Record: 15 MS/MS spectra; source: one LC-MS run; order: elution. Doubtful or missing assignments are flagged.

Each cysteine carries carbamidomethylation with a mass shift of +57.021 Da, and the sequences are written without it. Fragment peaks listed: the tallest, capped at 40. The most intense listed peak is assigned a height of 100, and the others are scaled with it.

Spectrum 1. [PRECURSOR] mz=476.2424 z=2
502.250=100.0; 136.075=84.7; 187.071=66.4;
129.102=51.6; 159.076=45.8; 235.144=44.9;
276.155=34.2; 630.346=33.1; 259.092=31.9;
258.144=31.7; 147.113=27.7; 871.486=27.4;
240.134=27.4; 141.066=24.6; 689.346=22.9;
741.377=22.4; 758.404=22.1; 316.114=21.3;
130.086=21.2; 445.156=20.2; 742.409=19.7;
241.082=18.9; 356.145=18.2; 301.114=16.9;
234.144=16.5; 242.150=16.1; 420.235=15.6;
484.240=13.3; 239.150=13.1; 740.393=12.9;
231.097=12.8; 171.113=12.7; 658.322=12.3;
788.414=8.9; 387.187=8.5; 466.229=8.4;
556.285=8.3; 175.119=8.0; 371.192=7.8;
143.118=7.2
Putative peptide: YVNDALEK, 0.98
Fragment ions:
136.075,imm. Y
129.102,y1-H2O
235.144,a2
276.155,y2
258.144,y2-H2O
147.113,y1
689.346,y6
130.086,y1-NH3
301.114,internal NDA
658.322,b6-H2O
788.414,y7

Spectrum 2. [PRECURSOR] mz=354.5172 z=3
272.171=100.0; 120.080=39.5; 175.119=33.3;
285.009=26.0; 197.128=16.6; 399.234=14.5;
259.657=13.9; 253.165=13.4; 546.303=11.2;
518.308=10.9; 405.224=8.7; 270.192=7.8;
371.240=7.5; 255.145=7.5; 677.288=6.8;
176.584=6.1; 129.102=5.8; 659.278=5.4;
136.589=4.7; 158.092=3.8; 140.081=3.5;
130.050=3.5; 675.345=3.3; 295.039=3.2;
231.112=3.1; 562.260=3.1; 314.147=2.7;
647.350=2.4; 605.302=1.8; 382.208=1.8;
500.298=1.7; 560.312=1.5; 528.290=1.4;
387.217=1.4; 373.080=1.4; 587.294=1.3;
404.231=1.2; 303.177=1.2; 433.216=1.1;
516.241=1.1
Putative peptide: IREFEDPR, 0.99
Fragment ions:
272.171,y2
120.080,imm. F
175.119,y1
399.234,b3
253.165,b2-NH3
546.303,b4
518.308,a4
270.192,b2
371.240,a3
255.145,y2-NH3
136.589,y2++
158.092,y1-NH3
675.345,b5
562.260,internal REFE
647.350,a5
382.208,b3-NH3
528.290,b4-H2O
433.216,internal REF
516.241,y4

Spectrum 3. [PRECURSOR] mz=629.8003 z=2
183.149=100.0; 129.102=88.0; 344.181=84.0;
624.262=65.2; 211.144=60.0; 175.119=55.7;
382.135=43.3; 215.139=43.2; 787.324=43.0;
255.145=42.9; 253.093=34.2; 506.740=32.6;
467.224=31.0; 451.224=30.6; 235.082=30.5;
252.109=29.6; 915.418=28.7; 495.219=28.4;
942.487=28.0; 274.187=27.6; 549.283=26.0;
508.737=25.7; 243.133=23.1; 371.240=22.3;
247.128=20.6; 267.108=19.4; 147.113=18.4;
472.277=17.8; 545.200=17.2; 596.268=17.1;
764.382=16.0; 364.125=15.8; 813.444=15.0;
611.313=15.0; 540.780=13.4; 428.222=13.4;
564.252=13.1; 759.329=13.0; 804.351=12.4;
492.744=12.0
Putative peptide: LEDHEYKPLD, 0.99
Fragment ions:
344.181,y3
624.262,b5
382.135,internal EDH
215.139,a2
787.324,b6
506.740,b8++
467.224,a4
451.224,y7++
915.418,b7
495.219,b4
508.737,y8++
243.133,b2
247.128,y2
472.277,y4
545.200,internal DHEY
596.268,a5
764.382,y6
364.125,internal EDH-H2O
564.252,y9-H2O++
759.329,a6

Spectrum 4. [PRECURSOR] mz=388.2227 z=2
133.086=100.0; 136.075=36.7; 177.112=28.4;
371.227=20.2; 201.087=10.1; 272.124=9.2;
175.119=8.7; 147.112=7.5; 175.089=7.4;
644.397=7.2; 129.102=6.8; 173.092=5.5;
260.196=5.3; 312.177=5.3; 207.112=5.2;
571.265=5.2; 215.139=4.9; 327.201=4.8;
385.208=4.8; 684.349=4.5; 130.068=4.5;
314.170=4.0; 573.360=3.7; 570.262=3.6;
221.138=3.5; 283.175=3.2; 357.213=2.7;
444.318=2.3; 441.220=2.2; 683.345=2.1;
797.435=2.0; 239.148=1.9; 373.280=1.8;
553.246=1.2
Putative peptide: MAEALIK, 0.90
Fragment ions:
147.112,y1
175.089,a2
644.397,y6
129.102,y1-H2O
260.196,y2
573.360,y5
444.318,y4
373.280,y3

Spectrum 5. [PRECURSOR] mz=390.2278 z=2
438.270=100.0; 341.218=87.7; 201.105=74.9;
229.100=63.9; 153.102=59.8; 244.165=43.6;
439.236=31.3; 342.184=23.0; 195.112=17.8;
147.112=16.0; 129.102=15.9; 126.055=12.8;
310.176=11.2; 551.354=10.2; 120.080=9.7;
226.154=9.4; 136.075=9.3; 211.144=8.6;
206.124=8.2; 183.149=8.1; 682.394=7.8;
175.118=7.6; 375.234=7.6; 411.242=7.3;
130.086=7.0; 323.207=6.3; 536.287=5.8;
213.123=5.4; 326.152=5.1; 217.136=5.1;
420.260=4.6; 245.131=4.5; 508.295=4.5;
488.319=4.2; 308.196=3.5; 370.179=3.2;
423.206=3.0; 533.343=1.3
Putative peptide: PMLPPPK, 0.99
Fragment ions:
438.270,y4
341.218,y3
201.105,a2
229.100,b2
244.165,y2
439.236,b4
342.184,b3
195.112,internal PP
147.112,y1
129.102,y1-H2O
551.354,y5
226.154,y2-H2O
211.144,internal LP
183.149,internal LP-CO
682.394,y6
411.242,a4
130.086,y1-NH3
323.207,y3-H2O
536.287,b5
217.136,internal ML-CO
420.260,y4-H2O
245.131,internal ML
508.295,a5
308.196,internal LPP

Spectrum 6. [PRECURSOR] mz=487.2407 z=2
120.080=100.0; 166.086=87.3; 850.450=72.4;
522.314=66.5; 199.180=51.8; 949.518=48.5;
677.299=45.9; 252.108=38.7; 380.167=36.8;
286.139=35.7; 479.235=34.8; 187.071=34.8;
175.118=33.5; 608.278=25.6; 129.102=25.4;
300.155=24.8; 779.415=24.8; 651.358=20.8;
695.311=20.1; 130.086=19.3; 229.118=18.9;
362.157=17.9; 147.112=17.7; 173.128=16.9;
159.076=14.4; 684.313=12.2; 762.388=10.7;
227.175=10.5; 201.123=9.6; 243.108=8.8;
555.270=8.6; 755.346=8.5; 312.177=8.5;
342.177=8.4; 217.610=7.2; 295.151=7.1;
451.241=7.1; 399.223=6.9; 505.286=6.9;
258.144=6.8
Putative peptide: HNQVESIF, 0.99
Fragment ions:
120.080,imm. F
166.086,y1
677.299,b6-H2O
252.108,b2
380.167,b3
479.235,b4
608.278,b5
695.311,b6
362.157,b3-H2O
342.177,internal NQV
451.241,a4

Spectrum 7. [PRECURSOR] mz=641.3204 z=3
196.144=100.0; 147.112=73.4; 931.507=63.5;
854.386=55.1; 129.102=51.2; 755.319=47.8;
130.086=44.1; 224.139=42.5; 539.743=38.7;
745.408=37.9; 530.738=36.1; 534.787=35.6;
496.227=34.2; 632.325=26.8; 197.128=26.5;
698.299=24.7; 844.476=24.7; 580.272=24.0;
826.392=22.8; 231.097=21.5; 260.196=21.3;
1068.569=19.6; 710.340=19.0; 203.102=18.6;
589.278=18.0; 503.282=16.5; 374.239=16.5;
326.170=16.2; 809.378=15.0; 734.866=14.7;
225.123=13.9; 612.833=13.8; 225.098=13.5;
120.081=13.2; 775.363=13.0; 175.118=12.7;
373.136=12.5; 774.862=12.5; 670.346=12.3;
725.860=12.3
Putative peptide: QLTE[-18.0106]EDGVHSVIEENIK, 0.40 or QLTEE[-18.0106]DGVHSVIEENIK, 0.35 or QLT[-18.0106]EEDGVHSVIEENIK, 0.15
Localization is not certain.
Fragment ions (first sequence):
147.112,y1
931.507,y8
854.386,b8
129.102,y1-H2O
755.319,b7
130.086,y1-NH3
224.139,b2-H2O
539.743,b10++
745.408,y6
530.738,b10-H2O++
534.787,y9++
496.227,b9++
632.325,y5
698.299,b6
844.476,y7
580.272,b11-H2O++
826.392,a8
260.196,y2
1068.569,y9
710.340,b13++
589.278,b11++
503.282,y4
374.239,y3
326.170,b3-NH3
734.866,y13++
225.123,b2-NH3
612.833,y11++
225.098,internal HS
775.363,b14++ iso1
373.136,internal EEN
774.862,b14++
670.346,y12++
725.860,y13-H2O++

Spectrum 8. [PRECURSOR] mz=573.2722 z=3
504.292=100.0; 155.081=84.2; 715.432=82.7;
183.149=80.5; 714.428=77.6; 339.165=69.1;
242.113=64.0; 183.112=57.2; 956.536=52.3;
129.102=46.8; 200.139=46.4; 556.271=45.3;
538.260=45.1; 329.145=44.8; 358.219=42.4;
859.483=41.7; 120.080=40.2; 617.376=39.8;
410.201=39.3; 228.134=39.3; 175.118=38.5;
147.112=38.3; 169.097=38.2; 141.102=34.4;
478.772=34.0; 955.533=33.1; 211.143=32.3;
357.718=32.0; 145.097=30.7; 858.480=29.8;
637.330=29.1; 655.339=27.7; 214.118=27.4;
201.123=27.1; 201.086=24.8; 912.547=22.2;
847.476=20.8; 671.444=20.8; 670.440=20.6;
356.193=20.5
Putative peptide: ATPAVFEHMEQCAVK, 0.55
Fragment ions:
155.081,b2-H2O
129.102,y1-H2O
120.080,imm. F
147.112,y1
145.097,a2

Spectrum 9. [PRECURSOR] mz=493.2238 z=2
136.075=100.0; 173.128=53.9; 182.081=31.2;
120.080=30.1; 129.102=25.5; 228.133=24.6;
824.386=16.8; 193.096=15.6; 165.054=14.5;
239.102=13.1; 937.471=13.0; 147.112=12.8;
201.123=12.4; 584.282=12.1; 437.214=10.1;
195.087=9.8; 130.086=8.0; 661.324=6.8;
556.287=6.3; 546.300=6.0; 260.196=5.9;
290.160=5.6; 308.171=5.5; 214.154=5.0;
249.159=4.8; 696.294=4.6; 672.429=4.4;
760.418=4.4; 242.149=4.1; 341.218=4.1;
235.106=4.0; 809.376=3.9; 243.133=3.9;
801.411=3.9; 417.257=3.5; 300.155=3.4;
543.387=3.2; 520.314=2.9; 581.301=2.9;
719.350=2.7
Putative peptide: HGLEFYGY, 0.99
Fragment ions:
136.075,imm. Y
182.081,y1
120.080,imm. F
239.102,y2
584.282,b5
437.214,b4
195.087,b2
556.287,a5
290.160,b3-H2O
308.171,b3
243.133,internal LE
300.155,internal GLE

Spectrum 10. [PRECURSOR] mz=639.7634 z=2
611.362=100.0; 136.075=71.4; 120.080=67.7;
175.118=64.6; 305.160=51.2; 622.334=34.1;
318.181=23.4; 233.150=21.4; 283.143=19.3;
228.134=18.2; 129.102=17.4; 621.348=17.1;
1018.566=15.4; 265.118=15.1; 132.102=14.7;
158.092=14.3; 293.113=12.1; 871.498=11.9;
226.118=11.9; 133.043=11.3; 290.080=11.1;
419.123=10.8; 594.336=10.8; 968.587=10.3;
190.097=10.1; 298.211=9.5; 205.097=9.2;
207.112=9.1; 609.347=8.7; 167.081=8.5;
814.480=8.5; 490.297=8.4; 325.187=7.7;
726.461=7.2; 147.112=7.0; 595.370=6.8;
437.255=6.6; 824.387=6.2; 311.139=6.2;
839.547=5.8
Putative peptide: YECEESFTTL, 0.55
Fragment ions:
136.075,imm. Y
120.080,imm. F
233.150,y2
265.118,a2
132.102,y1
293.113,b2
133.043,imm. C(cam)
419.123,internal ECE

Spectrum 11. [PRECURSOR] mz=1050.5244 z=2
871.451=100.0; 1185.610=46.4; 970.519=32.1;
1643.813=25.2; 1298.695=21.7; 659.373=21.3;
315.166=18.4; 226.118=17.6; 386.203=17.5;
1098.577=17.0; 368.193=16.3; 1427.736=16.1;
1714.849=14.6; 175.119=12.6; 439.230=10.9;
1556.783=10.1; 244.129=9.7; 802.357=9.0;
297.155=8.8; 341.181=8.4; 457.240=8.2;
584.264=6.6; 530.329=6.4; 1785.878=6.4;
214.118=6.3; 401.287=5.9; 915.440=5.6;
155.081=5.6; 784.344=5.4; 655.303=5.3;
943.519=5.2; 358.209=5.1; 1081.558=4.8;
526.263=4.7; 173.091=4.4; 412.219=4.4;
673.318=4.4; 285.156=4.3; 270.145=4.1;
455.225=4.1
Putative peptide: ATAAAASEELSQVPDEELLR, 0.99
Fragment ions:
871.451,y7
1185.610,y10
970.519,y8
1643.813,y14
1298.695,y11
659.373,y5
315.166,b4
226.118,b3-H2O
386.203,b5
1098.577,y9
368.193,b5-H2O
1427.736,y12
1714.849,y15
175.119,y1
439.230,b6-H2O
1556.783,y13
244.129,b3
802.357,b9
297.155,b4-H2O
457.240,b6
530.329,y4
1785.878,y16
214.118,internal AAA
401.287,y3
915.440,b10
155.081,b2-H2O
784.344,b9-H2O
655.303,b8-H2O
358.209,a5
1081.558,y9-NH3
526.263,b7-H2O
173.091,b2
412.219,internal SQVP
673.318,b8
285.156,internal AAAA

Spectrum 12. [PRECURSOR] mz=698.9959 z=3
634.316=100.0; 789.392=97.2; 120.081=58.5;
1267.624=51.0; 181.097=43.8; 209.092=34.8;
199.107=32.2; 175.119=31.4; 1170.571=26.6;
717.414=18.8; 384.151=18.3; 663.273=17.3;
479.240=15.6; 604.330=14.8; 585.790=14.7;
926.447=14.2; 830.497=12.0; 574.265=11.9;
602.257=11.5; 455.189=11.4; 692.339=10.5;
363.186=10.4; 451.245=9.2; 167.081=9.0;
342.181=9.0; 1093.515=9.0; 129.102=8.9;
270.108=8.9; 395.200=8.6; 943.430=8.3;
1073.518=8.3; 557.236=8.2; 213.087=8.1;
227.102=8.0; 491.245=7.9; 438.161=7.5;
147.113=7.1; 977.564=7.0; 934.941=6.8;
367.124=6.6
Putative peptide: EPPN[+0.9840]GNAFPPFHPGTMLDR, 0.80 or EPPNGN[+0.9840]AFPPFHPGTMLDR, 0.10
Localization is not certain.
Fragment ions (first sequence):
634.316,y11++
789.392,y7
120.081,imm. F
1267.624,y11
209.092,b2-H2O
199.107,a2
175.119,y1
1170.571,y10
384.151,internal PN[+0.9840]GN
663.273,b7-H2O
479.240,internal PPFH
585.790,y10++
926.447,y8
602.257,internal PN[+0.9840]GNAF
455.189,internal PN[+0.9840]GNA
692.339,y6
342.181,internal FPP
270.108,internal PN[+0.9840]G
395.200,y7++
1073.518,y9
213.087,internal PN[+0.9840]
227.102,b2
934.941,y17++

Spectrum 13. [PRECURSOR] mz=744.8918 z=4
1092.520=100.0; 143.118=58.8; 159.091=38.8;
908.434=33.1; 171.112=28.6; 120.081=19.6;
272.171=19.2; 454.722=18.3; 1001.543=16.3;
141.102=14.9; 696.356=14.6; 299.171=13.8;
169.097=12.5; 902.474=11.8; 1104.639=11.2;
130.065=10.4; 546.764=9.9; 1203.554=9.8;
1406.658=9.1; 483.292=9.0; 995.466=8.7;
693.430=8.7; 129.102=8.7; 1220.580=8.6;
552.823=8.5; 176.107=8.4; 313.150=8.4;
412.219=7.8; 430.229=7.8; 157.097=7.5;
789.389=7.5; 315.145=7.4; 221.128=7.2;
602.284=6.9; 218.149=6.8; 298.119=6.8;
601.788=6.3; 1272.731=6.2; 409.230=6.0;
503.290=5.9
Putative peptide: GLQPAPGLSKPLPSQVWQPSPDTWHPR, 0.90
Fragment ions:
1092.520,y9
143.118,a2
159.091,imm. W
908.434,y7
171.112,b2
272.171,y2
454.722,y7++
141.102,internal PA-CO
696.356,y5
299.171,b3
169.097,internal PA
546.764,y9++
1203.554,y10-NH3
1406.658,y11
483.292,internal PGLSK
995.466,y8
1220.580,y10
313.150,internal PSQ
412.219,internal PSQV
315.145,internal WQ
602.284,y10-NH3++
601.788,y10-H2O++
409.230,y3

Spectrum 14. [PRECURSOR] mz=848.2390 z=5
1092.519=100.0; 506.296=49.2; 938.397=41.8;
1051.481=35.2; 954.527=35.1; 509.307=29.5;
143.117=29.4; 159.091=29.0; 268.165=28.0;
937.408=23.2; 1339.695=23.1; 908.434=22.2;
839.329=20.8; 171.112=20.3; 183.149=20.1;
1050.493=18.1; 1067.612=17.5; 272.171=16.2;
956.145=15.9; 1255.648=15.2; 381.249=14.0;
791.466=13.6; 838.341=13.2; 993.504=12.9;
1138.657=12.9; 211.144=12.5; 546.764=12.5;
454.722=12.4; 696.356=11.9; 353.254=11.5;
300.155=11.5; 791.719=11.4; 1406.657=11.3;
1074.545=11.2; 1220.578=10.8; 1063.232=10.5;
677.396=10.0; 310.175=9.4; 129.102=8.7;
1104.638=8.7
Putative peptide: N[+0.9840]GPHSNSSGVLPLGLQPAPGLSKPLPSQVWQPSPDTWHPR, 0.65 or NGPHSNSSGVLPLGLQPAPGLSKPLPSQVWQPSPDTWHPR selected as M+1, 0.10 or NGPHSN[+0.9840]SSGVLPLGLQPAPGLSKPLPSQVWQPSPDTWHPR, 0.05
Fragment ions (first sequence):
1092.519,y9
938.397,b10
1051.481,b11
509.307,internal PLGLQ
143.117,internal LG-CO
159.091,imm. W
268.165,internal PLG
1339.695,y24++
908.434,y7
839.329,b9
171.112,internal LG
183.149,internal LP-CO
272.171,y2
1255.648,y22++
381.249,internal LPLG
211.144,internal LP
546.764,y9++
454.722,y7++
696.356,y5
1406.657,y11
1220.578,y10

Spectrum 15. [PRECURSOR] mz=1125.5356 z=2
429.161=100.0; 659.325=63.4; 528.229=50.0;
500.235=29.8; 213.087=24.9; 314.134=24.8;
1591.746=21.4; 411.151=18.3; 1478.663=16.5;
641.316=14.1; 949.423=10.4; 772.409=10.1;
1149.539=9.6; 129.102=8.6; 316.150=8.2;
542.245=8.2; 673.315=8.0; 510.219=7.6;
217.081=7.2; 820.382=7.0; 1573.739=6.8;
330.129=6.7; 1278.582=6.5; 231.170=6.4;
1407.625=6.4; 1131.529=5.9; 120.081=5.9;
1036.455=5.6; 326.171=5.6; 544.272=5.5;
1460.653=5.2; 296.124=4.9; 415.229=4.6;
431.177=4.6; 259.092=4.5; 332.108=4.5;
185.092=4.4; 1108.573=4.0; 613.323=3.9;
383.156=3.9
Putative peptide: GTKQEEFESIEEALPDTDVL, 0.99
Fragment ions:
429.161,internal PDTD
659.325,y6
528.229,internal PDTDV
314.134,internal PDT
1591.746,b14
1478.663,b13
641.316,y6-H2O
949.423,b8
772.409,y7
1149.539,b10
316.150,internal TDV
673.315,b6
820.382,b7
1573.739,b14-H2O
330.129,internal EEA
1278.582,b11
231.170,y2
1407.625,b12
1131.529,b10-H2O
120.081,imm. F
1036.455,b9
326.171,internal LPD
544.272,b5
1460.653,b13-H2O
296.124,internal PDT-H2O
415.229,b4
431.177,internal DTDV
332.108,internal DTD

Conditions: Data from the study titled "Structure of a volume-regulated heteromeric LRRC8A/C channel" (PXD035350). Species in the dataset: Homo sapiens and Mus musculus. The protease used was trypsin. Instrument = Orbitrap Exploris 480.